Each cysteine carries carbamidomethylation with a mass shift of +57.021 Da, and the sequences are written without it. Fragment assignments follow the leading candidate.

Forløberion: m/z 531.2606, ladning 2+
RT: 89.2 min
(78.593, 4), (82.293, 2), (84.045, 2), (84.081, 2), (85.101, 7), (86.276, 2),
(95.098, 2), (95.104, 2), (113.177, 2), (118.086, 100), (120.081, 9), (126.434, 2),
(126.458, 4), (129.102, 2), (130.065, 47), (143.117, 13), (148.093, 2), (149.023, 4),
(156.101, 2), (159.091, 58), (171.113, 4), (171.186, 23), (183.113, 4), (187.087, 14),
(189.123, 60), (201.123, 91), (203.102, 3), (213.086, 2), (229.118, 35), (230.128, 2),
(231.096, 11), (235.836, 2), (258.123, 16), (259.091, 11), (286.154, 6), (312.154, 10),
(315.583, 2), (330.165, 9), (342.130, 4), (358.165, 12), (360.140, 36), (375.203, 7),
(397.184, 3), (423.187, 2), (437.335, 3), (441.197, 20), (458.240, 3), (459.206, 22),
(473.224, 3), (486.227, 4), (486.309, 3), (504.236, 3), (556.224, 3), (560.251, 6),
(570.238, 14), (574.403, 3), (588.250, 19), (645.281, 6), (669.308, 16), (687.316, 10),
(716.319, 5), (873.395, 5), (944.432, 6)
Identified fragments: y1 +V (118.086), y2 +A (189.123), y3 +W (375.203), b2 +DL (229.118), b3 +T (330.165), b4 +E (459.206), b5 +E (588.250), b6 +V (687.316), b7 +W (873.395), b8 +A (944.432), y2-18 (171.113), b3-18 (312.154), b4-18 (441.197), b5-18 (570.238), b6-18 (669.308), a2 (201.123), a5 (560.251), int(TE-28) (203.102), int(TE-18) (213.086), int(WA-28) (230.128), int(TE) (231.096), int(WA) (258.123), int(EE) (259.091), int(VW) (286.154), int(TEE-18) (342.130), int(TEE) (360.140), int(LTEE) (473.224), imm. E-18 (84.045), imm. W (159.091)
Candidate: DLTEEVWAV
How sure: 99%
Runners-up: none close
Modifications: none
Elemental formula: C48H72N10O17
Calculated mass: 1060.5077 Da
Error: -1.0 ppm
Cleavages seen: 7 of 8
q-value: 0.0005
Protein match: Elongation factor 3 (SMACR_03040, A0A8S8ZNZ7)
Taxon: Sordaria macrospora
Observed mass: 1060.507 Da

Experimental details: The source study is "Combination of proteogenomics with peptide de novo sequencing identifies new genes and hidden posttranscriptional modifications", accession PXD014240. In terms of species, the sample is from Sordaria macrospora. Digestion of the proteins employed trypsin.